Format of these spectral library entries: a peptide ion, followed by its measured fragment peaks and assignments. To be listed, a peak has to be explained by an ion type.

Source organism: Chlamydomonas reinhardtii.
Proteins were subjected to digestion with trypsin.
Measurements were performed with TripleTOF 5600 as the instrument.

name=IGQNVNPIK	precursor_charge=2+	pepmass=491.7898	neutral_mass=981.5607
# ProductMz	norm. int.	annotation
869.482	5000	y8+
852.450	2500	y8-NH3+
684.406	10000	y6+
570.364	5000	y5+
471.299	5000	y4+
357.251	10000	y3+
171.111	2500	b2+
END
Conf.: almost certain, 99%

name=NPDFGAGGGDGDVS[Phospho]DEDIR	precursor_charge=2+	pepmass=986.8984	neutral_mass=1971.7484
# ProductMz	norm. int.	annotation
1548.683	1101	y16-H3PO4+
1401.608	2202	y15-H3PO4+
1344.571	1101	y14-H3PO4+
1273.540	1101	y13-H3PO4+
1216.525	3303	y12-H3PO4+
1085.422	1101	y9+
930.419	1101	y8-H3PO4+
815.388	2202	y7-H3PO4+
716.308	1101	b8+
602.269	1101	b6+
584.260	1101	b6-H2O+
514.197	1101	b5-NH3+
474.207	1101	b4+
457.176	2202	b4-NH3+
320.124	1101	internal DFG
310.102	1101	b3-NH3+
288.201	10000	y2+
212.102	1101	b2+
195.078	2202	b2-NH3+
END
Conf.: almost certain, 99%

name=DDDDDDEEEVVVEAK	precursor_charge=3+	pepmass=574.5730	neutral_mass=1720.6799
# ProductMz	norm. int.	annotation
820.222	2824	b7+
773.439	2824	y7+
691.174	2824	b6+
644.394	2824	y6+
545.325	10000	y5+
527.325	1412	y5-H2O+
461.114	2824	b4+
446.259	7057	y4+
443.107	1412	b4-H2O+
347.194	5648	y3+
346.084	2824	b3+
329.183	2824	y3-H2O+
231.063	1412	b2+
END
Conf.: almost certain, 99%